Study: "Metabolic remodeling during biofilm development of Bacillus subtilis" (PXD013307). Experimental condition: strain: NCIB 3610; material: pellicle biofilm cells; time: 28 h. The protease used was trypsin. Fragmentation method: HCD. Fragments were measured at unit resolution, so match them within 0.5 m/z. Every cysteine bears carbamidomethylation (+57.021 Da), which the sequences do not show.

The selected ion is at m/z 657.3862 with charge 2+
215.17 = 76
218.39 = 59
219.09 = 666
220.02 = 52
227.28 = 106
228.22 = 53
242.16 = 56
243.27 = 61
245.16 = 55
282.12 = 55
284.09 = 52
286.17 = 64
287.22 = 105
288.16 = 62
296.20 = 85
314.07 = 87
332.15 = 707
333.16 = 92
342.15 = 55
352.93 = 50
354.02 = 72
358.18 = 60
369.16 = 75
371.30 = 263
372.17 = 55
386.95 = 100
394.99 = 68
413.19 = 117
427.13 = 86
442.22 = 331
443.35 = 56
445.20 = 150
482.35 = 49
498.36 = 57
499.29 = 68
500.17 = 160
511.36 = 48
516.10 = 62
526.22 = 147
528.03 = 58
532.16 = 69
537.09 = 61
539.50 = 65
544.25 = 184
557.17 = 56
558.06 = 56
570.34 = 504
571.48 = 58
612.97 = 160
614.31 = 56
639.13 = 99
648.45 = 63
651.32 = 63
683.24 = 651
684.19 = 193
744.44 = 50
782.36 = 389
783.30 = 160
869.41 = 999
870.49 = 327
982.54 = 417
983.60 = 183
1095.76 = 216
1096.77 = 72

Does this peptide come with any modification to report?
No, nothing to report.

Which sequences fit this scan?
SMLLSVLQAPVR
Probability correct: 99%

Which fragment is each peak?
b2: 219.09
b3-18: 314.07
b3: 332.15
y6^2+: 342.15
y3: 371.30
y3 iso1: 372.17
b4-18: 427.13
y4: 442.22
y4 iso1: 443.35
b4: 445.20
b5: 532.16
y5: 570.34
y5 iso1: 571.48
p-18^2+: 648.45
y6: 683.24
y6 iso1: 684.19
b7: 744.44
y7: 782.36
y7 iso1: 783.30
y8: 869.41
y8 iso1: 870.49
y9: 982.54
y9 iso1: 983.60
y10: 1095.76
y10 iso1: 1096.77